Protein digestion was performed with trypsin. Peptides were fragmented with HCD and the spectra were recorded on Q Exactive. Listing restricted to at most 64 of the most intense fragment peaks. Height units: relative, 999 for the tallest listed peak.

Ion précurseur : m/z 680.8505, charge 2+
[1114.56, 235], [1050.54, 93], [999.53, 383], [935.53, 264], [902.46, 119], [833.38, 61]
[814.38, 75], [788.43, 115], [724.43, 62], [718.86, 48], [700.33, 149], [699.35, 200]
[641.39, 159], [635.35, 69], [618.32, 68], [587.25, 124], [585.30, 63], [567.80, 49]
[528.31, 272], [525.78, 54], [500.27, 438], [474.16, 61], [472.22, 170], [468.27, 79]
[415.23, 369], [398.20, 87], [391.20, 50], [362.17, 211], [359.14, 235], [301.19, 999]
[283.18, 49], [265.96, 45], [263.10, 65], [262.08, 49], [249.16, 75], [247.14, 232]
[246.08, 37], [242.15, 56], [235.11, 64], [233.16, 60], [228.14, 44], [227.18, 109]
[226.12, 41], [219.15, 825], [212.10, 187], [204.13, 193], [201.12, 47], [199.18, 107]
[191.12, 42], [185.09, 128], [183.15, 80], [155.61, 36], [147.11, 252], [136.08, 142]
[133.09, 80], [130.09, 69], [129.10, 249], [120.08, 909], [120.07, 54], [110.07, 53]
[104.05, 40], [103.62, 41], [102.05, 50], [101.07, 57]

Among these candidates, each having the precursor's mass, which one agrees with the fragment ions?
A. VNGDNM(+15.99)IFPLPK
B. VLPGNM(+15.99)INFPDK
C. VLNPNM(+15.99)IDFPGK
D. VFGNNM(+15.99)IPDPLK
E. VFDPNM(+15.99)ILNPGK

Final answer: E, VFDPNM(+15.99)ILNPGK.

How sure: 99%
What each peak is:
y1: 147.11
y2: 204.13
y3: 301.19
y4: 415.23
y5: 528.31
y6: 641.39
y7: 788.43
y8: 902.46
y9: 999.53
y9^2: 500.27
y10: 1114.56
b2: 247.14
b3: 362.17
b7: 833.38
y1-H2O: 129.10
y1-NH3: 130.09
y3-H2O: 283.18
y4-NH3: 398.20
y7-CH4SO: 724.43
y9-CH4SO: 935.53
y9-CH4SO^2: 468.27
a2: 219.15
internal IL-CO: 199.18
internal PN: 212.10
internal IL: 227.18
internal LN: 228.14
internal FD-CO: 235.11
internal NM(+15.99): 262.08
internal FD: 263.10
internal PNM(+15.99): 359.14
internal PNM(+15.99)I: 472.22
internal DPNM(+15.99): 474.16
internal PNM(+15.99)IL: 585.30
internal PNM(+15.99)ILN: 699.35
Imm-M: 104.05
Imm-F: 120.08